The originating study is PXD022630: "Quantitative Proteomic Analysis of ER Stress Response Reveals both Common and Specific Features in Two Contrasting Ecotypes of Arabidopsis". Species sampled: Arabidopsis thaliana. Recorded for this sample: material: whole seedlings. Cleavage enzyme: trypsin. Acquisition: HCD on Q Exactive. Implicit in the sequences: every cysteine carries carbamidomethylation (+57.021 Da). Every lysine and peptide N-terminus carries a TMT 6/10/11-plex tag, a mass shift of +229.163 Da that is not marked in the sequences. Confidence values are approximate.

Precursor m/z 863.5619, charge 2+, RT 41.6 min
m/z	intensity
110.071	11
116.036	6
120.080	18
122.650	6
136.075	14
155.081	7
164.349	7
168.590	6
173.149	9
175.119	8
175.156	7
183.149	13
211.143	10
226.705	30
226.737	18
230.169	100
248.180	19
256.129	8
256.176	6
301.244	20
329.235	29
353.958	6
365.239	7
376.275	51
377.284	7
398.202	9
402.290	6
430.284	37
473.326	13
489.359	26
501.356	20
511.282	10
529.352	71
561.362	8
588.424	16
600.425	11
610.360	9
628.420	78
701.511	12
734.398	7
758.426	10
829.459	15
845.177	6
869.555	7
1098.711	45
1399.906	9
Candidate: VTVVPSAAALVIK [99%]
Mods: only the fixed ones | Calculated mass: 1725.1170 Da | Intensity explained: 66% | Bond coverage: 8 of 12 | Measured neutral mass: 1725.109 Da | Residues whose order the peaks leave open: P5-A9
Peak assignments:
110.071	11	?
116.036	6	?
120.080	18	?
122.650	6	?
136.075	14	?
155.081	7	?
164.349	7	?
168.590	6	?
173.149	9	?
175.119	8	?
175.156	7	?
183.149	13	?
211.143	10	?
226.705	30	?
226.737	18	?
230.169	100	cleaved tag
248.180	19	?
256.129	8	int. PSA
256.176	6	?
301.244	20	a1
329.235	29	b1
353.958	6	?
365.239	7	?
376.275	51	y1
377.284	7	y1 M+1
398.202	9	int. PSAAA
402.290	6	a2
430.284	37	b2
473.326	13	?
489.359	26	y2
501.356	20	a3
511.282	10	int. PSAAAL
529.352	71	b3
561.362	8	?
588.424	16	y3
600.425	11	a4
610.360	9	?
628.420	78	b4
701.511	12	y4
734.398	7	?
758.426	10	?
829.459	15	?
845.177	6	?
869.555	7	?
1098.711	45	y9
1399.906	9	?